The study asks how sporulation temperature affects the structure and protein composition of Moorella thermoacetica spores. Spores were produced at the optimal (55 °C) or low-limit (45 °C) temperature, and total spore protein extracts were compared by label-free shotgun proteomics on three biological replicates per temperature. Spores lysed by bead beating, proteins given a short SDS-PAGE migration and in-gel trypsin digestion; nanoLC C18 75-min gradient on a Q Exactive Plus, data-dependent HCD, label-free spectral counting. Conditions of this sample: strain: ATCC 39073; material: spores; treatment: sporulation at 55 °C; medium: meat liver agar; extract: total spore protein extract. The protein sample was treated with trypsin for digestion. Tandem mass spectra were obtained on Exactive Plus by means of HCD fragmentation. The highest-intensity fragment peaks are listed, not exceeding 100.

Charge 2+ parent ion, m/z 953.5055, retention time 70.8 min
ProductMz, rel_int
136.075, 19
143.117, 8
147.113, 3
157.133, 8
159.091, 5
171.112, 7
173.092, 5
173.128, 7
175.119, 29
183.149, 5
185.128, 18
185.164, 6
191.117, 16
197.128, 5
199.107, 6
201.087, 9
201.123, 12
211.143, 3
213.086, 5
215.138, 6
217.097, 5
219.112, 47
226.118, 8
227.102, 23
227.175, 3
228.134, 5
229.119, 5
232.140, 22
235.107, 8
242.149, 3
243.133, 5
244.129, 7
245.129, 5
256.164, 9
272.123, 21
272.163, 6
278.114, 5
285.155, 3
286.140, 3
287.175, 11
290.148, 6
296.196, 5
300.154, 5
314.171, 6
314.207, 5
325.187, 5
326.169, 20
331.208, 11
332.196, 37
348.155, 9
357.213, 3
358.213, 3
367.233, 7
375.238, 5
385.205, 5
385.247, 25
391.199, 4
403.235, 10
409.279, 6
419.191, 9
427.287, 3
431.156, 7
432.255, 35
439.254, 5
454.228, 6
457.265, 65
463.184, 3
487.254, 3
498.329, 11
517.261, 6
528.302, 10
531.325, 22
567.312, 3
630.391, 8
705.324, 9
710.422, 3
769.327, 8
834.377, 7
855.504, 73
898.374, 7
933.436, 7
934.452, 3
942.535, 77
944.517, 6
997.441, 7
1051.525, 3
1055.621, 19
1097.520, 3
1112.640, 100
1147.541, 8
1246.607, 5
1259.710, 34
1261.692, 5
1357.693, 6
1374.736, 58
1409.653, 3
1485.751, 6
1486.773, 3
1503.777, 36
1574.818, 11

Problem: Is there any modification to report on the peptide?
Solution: No modifications to list.

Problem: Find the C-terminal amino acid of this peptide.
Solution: That is arginine (R).

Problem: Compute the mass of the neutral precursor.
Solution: Multiplying (m/z − 1.00728) by 2 gives a neutral mass of 1904.996 Da.

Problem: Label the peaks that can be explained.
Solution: {"y1": 175.119, "y2": 232.140, "y3": 331.208, "y4": 432.255, "y5": 531.325, "y6": 630.391, "y8": 855.504, "y9": 942.535, "y10": 1055.621, "y11": 1112.640, "y12": 1259.710, "y13": 1374.736, "y14": 1503.777, "y15": 1574.818, "b2": 219.112, "b3": 332.196, "b4": 403.235, "a2": 191.117, "a4": 375.238, "int GL-CO": 143.117, "int AL-CO": 157.133, "int GL": 171.112, "int AE-CO": 173.092, "int LS-CO": 173.128, "int AL": 185.128, "int AE": 201.087, "int LS": 201.123, "int PQ": 226.118, "int QV": 228.134, "int ALA": 256.164, "int LAE": 314.171, "int PQV": 325.187, "int VTVG": 357.213, "int ALAE": 385.205, "int AEDF": 463.184}

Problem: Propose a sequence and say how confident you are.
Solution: FALAEDFGLSPQVVTVGR (firm)

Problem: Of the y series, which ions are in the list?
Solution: y1, y2, y3, y4, y5, y6, y8, y9, y10, y11, y12, y13, y14 and y15.